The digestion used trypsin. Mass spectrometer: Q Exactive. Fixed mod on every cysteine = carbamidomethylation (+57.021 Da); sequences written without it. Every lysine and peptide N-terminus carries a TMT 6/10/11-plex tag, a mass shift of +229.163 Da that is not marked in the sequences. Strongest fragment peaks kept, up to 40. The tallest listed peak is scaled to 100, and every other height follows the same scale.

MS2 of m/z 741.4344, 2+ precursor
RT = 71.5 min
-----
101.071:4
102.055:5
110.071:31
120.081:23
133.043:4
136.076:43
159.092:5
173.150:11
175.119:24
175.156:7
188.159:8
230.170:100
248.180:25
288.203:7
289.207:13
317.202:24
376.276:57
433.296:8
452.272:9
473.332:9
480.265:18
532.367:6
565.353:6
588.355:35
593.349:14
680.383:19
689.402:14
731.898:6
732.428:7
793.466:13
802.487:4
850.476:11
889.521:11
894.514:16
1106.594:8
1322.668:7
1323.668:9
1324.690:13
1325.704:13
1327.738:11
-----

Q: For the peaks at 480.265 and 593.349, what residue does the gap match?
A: They sit 113.084 apart, and that matches leucine or isoleucine (L/I) (residue mass 113.084).

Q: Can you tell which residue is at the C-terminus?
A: The residue is lysine (K).

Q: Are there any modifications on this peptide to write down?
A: Negative.

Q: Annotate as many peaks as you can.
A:
mz,ion
376.276,y1 +K
588.355,y3 +PD
689.402,y4 +T
802.487,y5 +L
889.521,y6 +S
317.202,b1 +S
480.265,b2 +Y
593.349,b3 +L
680.383,b4 +S
793.466,b5 +L
894.514,b6 +T
1106.594,b8 +PD
289.207,a1
452.272,a2
565.353,a3
732.428,precursor-H2O++
136.076,immonium Y
230.170,cleaved tag

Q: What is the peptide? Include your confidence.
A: SYLSLTPDK
Posterior probability: 99%

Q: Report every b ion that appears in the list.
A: b1, b2, b3, b4, b5, b6 and b8.

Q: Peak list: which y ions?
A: y1, y3, y4, y5 and y6.